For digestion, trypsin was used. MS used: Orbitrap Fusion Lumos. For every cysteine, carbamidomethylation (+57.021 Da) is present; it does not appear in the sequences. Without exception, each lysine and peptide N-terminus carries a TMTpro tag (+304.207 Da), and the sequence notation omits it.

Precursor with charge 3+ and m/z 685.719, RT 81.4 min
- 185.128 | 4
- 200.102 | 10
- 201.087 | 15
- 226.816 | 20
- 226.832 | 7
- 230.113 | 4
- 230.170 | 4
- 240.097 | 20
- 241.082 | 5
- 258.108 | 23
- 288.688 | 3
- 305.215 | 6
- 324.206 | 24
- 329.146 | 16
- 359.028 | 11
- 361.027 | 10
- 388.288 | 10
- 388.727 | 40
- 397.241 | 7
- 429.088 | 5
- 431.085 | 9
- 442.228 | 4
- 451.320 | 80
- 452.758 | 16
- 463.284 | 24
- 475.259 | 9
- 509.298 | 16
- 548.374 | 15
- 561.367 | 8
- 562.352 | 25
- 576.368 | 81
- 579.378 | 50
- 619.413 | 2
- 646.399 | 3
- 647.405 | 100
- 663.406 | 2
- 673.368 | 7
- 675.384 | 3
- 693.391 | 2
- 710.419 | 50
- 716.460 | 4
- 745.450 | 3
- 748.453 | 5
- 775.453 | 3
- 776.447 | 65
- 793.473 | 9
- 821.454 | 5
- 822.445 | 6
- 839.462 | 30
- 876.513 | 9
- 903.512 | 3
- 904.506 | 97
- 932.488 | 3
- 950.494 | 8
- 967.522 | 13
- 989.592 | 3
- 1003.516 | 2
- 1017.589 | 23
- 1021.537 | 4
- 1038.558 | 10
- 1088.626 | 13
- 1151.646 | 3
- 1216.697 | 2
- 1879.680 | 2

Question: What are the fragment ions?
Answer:
451.32 → y1 +K
579.38 → y2 +Q
710.42 → y3 +M
839.46 → y4 +E
967.52 → y5 +Q
1038.56 → y6 +A
1151.65 → y7 +I
463.28 → b2 +GT
576.37 → b3 +I
647.41 → b4 +A
776.45 → b5 +E
904.51 → b6 +Q
1017.59 → b7 +I
1088.63 → b8 +A
1216.70 → b9 +Q
561.37 → y2-H2O
562.35 → y2-NH3
693.39 → y3-NH3
821.45 → y4-H2O
950.49 → y5-NH3
475.26 → y5-H2O^2
1021.54 → y6-NH3
548.37 → a3
619.41 → a4
748.45 → a5
876.51 → a6
989.59 → a7
185.13 → int. IA
200.10 → int. AQ
201.09 → int. AE
230.11 → int. EQ-CO
240.10 → int. EQ-H2O
258.11 → int. EQ
329.15 → int. AEQ
442.23 → int. IAEQ
305.22 → cleaved tag

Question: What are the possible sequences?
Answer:
1. GTIAEQIAQEMQK 99%

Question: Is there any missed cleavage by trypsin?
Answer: No missed cleavages.

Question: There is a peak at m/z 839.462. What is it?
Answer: You are looking at y4 at m/z 839.462, which corresponds to the last 4 residues (EMQK), charge 1+.